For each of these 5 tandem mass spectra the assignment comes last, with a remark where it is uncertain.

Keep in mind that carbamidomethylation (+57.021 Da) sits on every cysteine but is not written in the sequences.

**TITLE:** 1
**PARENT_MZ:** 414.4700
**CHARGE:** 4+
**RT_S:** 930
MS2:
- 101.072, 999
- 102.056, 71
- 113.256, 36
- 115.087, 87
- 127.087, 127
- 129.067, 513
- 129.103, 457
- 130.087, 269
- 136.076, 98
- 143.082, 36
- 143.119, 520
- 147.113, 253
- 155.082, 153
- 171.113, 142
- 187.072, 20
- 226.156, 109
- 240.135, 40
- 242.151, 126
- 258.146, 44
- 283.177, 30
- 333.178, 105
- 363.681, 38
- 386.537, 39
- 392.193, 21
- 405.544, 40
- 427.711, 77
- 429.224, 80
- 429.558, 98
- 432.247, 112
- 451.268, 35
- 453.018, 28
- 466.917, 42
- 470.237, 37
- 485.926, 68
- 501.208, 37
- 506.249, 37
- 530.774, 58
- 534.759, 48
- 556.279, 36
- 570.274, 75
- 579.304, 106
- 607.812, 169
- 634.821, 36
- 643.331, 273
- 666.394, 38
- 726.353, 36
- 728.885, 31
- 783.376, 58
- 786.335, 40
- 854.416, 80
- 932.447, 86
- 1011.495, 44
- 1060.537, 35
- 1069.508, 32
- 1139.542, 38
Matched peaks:
y1 +K 147.113
y3 +GE 333.178
y4 +V 432.247
y9 932.447
y10 +K 1060.537
y10++ 530.774
y11++ +P 579.304
y11+++ 386.537
y12++ +G 607.812
y12+++ 405.544
y13++ +A 643.331
y13+++ 429.224
y14+++ +I 466.917
y15+++ +G 485.926
b2 +GA 129.067
y1-H2O 129.103
y1-NH3 130.087
y2-H2O 258.146
y13-NH3++ 634.821
a2 101.072
int(AA-CO) 115.087
int(GP-CO) 127.087
int(AA) 143.082
int(GI-CO) 143.119
int(GP) 155.082
int(GI) 171.113
int(GE) 187.072
int(PK) 226.156
int(AGI) 242.151
int(GPK) 283.177
immonium E 102.056
y13+++ 13C 429.558
Leading candidate: GAAGIAGPKGDRGDVGEK
Est. probability: 99%
Close rivals: -
Elemental formula: C68H115N23O25
Theoretical neutral mass: 1653.8434 Da
Explained intensity: 84%
Bond coverage: 11 of 17
Protein match: Collagen alpha-1(II) chain (COL2A1, P02458)
Protein positions: 756-773
Organism: Homo sapiens
Residues whose order the peaks leave open: G1-A2, G10-D14, G16-E17

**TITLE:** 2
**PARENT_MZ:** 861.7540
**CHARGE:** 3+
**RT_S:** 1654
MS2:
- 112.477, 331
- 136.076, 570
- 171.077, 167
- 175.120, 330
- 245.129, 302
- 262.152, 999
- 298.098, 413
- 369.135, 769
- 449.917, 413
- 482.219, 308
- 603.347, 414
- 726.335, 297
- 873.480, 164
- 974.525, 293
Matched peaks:
y1 +R 175.120
y2 +S 262.152
y5 +LLD 603.347
y8 +NGV 873.480
y9 +T 974.525
b2 +CH 298.098
b3 +A 369.135
b4 +L 482.219
b6 +PF 726.335
int(PF) 245.129
immonium Y 136.076
Leading candidate: CHALPFITSGTYTCTNGVLLDSR
Est. probability: 90%
Close rivals: -
Elemental formula: C111H175N31O36S2
Theoretical neutral mass: 2582.2257 Da
Explained intensity: 84%
Bond coverage: 9 of 22
Protein match: Sushi repeat-containing protein SRPX2 (SRPX2, O60687)
Protein positions: 122-144
Organism: Homo sapiens
Residues whose order the peaks leave open: C1-H2, P5-F6, I7-C14, N16-V18, L19-D21

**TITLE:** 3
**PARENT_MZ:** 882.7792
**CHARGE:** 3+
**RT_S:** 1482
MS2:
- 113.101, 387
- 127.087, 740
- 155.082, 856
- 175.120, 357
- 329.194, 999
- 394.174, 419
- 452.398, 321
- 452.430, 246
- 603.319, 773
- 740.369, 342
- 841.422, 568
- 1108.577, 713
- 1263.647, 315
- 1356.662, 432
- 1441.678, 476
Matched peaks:
y1 +R 175.120
y3 +PG 329.194
y8 740.369
y9 +T 841.422
y12 +PGL 1108.577
y13++ +P 603.319
b5 394.174
b17 1441.678
int(PG-CO) 127.087
int(PG) 155.082
Leading candidate: (pyro)-QGAPGASGDRGPPGPVGPPGLTGPAGEPGR
Est. probability: 60%
Close rivals: anything else (40%)

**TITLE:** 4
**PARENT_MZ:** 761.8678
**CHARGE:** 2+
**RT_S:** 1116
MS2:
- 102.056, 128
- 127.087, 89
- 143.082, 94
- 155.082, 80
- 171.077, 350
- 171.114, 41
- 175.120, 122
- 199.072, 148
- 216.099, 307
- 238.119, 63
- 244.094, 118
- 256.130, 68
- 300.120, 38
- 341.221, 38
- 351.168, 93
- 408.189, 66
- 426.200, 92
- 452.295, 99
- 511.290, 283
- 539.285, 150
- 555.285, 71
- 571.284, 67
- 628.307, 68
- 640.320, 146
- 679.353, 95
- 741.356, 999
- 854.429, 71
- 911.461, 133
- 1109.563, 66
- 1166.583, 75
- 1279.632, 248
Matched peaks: none made
Leading candidate: unidentified

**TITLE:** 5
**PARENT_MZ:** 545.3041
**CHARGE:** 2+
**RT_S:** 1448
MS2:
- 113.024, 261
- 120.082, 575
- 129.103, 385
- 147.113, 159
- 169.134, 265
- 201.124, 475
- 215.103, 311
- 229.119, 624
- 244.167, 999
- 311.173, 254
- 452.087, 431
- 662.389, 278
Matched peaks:
y1 +K 147.113
y2 +P 244.167
y6 662.389
b2 +LD 229.119
y1-H2O 129.103
a2 201.124
immonium F 120.082
Leading candidate: LDAQASFLPK
Est. probability: 90%
Close rivals: -
Elemental formula: C50H80N12O15
Theoretical neutral mass: 1088.5866 Da
Explained intensity: 70%
Bond coverage: 4 of 9
Protein match: Inter-alpha-trypsin inhibitor heavy chain H1 (ITIH1, P19827)
Protein positions: 205-214
Organism: Homo sapiens
Residues whose order the peaks leave open: L1-D2, A3-Q4, A5-L8

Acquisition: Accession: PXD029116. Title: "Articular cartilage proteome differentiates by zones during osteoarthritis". The sample analysed here came from Homo sapiens. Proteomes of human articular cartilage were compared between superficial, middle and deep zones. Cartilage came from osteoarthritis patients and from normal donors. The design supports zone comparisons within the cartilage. Proteins were proteolysed with trypsin. The spectra were recorded on Q Exactive.